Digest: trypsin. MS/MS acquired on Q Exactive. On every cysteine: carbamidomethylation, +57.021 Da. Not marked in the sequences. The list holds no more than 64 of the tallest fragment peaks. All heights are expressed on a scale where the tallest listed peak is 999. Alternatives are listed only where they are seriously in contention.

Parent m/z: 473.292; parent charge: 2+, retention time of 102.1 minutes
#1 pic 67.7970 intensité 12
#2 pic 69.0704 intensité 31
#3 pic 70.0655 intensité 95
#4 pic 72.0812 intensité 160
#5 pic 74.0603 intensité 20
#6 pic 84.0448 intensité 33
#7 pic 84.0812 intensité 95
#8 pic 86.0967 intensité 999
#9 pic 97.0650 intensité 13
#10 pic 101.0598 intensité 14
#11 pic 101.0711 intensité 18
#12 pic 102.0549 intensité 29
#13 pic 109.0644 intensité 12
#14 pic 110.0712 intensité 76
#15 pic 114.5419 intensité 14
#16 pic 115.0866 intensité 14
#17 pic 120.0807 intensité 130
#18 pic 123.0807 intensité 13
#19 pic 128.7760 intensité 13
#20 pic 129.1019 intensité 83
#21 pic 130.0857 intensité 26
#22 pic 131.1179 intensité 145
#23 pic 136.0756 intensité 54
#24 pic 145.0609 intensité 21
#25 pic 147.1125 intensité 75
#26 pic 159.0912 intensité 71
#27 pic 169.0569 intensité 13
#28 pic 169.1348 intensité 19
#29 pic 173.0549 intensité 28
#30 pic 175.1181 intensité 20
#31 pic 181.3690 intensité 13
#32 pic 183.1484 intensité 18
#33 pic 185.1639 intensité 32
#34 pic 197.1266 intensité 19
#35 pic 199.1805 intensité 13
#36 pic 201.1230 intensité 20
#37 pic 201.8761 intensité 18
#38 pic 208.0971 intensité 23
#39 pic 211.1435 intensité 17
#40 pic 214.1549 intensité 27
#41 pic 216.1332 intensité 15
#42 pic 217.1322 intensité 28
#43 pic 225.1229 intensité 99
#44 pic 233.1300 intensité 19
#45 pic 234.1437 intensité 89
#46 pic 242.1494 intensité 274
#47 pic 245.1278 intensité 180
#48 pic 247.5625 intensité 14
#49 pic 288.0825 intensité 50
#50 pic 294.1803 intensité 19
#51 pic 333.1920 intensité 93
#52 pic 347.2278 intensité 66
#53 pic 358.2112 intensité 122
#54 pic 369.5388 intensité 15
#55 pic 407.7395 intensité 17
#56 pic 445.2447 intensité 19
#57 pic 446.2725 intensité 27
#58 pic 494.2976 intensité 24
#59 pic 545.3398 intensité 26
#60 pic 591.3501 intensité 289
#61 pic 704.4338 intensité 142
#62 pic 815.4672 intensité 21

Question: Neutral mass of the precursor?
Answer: 944.569 Da, where the mass equals 2 times (m/z − 1.00728).

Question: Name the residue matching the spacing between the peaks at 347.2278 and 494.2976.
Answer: The gap equals 147.0698 and corresponds to phenylalanine (F), which has a residue mass of 147.0684.

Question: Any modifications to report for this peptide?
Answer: No, there is none to report.

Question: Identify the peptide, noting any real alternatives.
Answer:
1. IQIPFISK: confident

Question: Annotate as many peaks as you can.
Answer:
ion	m/z
y1	147.1125
y2	234.1437
y3	347.2278
y4	494.2976
y5	591.3501
y6	704.4338
b2	242.1494
y1-H2O	129.1019
y1-NH3	130.0857
y2-H2O	216.1332
y7-NH3	815.4672
y7-H2O++	407.7395
b2-NH3	225.1229
a2	214.1549
internal IP-CO	183.1484
internal IS	201.1230
internal IP	211.1435
internal PF-CO	217.1322
internal PF	245.1278
internal IPF	358.2112
internal PFIS	445.2447
Imm-P	70.0655
Imm-Q-NH3	84.0448
Imm-K-NH3	84.0812
Imm-L/I	86.0967
Imm-Q	101.0711
Imm-F	120.0807

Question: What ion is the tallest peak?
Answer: m/z 86.0967 is identified as Imm-L/I, representing the immonium ion of leucine or isoleucine.

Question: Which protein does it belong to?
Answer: COP9 signalosome complex subunit 2 (MEDL_5349, A0A8S3Q247), residues 363 to 370.

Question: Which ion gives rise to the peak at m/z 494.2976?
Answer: m/z 494.2976 is labelled y4, which refers to the last 4 residues (FISK), charge 1+.